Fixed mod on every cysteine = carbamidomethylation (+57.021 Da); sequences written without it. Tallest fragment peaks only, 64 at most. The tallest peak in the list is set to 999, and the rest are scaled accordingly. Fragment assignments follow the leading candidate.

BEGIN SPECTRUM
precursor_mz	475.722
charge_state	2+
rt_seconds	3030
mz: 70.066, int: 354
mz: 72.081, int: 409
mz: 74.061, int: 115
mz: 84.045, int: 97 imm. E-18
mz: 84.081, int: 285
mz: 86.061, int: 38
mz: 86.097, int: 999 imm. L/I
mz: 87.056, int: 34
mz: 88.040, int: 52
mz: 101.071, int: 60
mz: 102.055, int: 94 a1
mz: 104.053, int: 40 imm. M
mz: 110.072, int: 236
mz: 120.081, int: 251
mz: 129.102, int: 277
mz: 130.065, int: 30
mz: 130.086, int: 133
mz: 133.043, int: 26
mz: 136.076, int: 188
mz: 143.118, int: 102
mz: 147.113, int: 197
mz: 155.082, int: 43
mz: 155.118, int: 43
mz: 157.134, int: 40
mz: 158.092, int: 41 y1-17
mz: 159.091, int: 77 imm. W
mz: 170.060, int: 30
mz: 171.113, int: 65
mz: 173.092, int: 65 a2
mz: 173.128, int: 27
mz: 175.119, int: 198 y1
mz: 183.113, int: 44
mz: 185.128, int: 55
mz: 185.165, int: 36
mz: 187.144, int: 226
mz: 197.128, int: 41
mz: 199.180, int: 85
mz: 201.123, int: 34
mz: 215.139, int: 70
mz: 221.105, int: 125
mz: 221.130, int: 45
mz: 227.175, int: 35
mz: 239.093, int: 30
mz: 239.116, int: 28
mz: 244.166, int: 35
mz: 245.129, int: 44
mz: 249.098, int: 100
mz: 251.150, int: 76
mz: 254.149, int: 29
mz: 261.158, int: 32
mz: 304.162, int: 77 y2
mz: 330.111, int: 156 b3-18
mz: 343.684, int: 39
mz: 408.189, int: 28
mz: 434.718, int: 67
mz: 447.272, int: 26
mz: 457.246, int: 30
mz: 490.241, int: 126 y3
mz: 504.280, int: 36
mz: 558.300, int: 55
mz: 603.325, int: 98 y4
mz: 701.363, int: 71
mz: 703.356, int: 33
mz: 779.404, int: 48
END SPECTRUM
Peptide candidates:
#1 EAM(+15.99)LWER: confident, 98%
Elemental formula: C41H63N11O13S
Theoretical neutral mass: 949.4328 Da
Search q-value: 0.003

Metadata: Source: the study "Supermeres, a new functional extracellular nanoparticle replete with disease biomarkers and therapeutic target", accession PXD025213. The sample was prepared from Homo sapiens. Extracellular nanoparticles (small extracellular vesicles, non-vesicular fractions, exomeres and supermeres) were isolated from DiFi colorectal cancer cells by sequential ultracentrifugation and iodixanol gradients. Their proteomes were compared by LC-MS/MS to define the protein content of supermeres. The proteins had been digested by trypsin. Instrument: Q Exactive Plus; fragmentation: HCD.